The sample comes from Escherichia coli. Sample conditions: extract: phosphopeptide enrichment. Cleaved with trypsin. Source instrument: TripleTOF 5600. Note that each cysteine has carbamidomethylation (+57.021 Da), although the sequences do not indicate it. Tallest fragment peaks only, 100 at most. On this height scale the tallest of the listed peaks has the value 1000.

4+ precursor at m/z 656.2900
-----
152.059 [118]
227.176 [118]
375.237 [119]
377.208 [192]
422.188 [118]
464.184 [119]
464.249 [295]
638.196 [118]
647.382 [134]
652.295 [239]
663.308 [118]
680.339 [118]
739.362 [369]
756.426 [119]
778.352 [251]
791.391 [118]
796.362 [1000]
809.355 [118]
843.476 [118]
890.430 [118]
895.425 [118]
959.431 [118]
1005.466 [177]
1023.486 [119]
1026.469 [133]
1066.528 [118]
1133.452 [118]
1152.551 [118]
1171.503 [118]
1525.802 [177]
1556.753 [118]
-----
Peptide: EVQVSHEVDFM[Oxidation]TASSYGSGMSTTR (very likely, 90%)
PTMs: oxidation on M11; Chemical formula: C108H168N30O42S2; Precursor error: -2.5 ppm; Cleavages seen: 6 of 23; Species: Escherichia coli; Observed mass: 2621.131 Da
Interpreted peaks: 377.208 [y3], 464.249 [y4], 796.362 [y8], 959.431 [y9], 680.339 [b6], 1023.486 [b9], 778.352 [y8-H2O], 663.308 [b6-NH3], 890.430 [b8-H2O], 1005.466 [b9-H2O], 1152.551 [b10-H2O]